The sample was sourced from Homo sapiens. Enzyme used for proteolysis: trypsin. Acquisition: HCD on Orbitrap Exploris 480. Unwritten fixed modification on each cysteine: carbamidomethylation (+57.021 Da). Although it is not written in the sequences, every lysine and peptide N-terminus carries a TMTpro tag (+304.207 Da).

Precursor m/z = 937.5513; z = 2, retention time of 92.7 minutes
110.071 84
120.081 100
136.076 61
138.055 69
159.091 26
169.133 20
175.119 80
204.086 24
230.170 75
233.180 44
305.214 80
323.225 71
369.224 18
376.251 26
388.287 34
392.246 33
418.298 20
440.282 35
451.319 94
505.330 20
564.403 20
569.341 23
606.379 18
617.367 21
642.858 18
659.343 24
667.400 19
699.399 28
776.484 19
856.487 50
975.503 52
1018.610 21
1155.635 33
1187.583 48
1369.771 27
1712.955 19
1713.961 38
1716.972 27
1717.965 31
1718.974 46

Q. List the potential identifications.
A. SLTLGIEPVSPTSLR
Match confidence: confident
Could also be: none close

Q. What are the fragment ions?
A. y1 = 175.119 | y8 = 856.487 | y11 = 1155.635 | y13 = 1369.771 | b1 = 392.246 | b2 = 505.330 | b3 = 606.379 | b5 = 776.484 | b7 = 1018.610 | tag ion = 305.214

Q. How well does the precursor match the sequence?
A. The calculated m/z is 937.5495, so the error is +1.9 ppm.

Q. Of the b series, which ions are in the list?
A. b1, b2, b3, b5 and b7.

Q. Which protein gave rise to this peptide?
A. Vasorin (VASN, Q6EMK4), residues 463 to 477.

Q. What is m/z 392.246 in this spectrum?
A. m/z 392.246 corresponds to b1, i.e. the first residue (S), charge 1+.